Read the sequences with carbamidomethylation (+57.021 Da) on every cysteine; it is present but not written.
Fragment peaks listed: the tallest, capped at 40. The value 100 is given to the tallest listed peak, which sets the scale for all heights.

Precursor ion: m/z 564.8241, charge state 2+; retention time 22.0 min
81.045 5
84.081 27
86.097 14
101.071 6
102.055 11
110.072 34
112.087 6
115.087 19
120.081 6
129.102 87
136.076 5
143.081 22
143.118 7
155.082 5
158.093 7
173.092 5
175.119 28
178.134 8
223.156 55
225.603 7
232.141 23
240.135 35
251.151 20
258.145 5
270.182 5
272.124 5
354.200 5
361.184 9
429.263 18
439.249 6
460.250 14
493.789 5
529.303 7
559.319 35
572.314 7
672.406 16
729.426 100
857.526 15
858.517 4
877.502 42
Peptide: AAEKGIVVEGR
Confidence: 0.99
Close rivals: none
Formula: C48H85N15O16
Theoretical neutral mass: 1127.6299 Da
Precursor mass error: +3.3 ppm
Bonds covered: 10 of 10
Protein's organism: Streptomyces peucetius
Residues the ladder does not order: none
Peak labels:
m/z 175.119: y1
m/z 232.141: y2
m/z 361.184: y3
m/z 460.250: y4
m/z 559.319: y5
m/z 672.406: y6
m/z 729.426: y7
m/z 857.526: y8
m/z 429.263: y8 2+
m/z 493.789: y9 2+
m/z 529.303: y10 2+
m/z 143.081: b2
m/z 272.124: b3
m/z 158.093: y1-NH3
m/z 115.087: a2
m/z 240.135: int. EK-H2O
m/z 258.145: int. EK
m/z 270.182: int. GIV
m/z 84.081: immonium K-NH3
m/z 86.097: immonium L/I
m/z 102.055: immonium E
m/z 112.087: immonium R-NH3

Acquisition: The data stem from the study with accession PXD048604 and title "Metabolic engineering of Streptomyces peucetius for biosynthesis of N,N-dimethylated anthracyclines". Sample organism: Streptomyces peucetius subsp. caesius. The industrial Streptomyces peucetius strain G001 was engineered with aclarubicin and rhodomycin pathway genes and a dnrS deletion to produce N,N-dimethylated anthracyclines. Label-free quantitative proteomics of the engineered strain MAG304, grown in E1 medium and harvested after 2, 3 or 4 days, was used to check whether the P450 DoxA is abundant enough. Protein cleavage by trypsin. MS instrument: Q Exactive HF | fragmentation: HCD.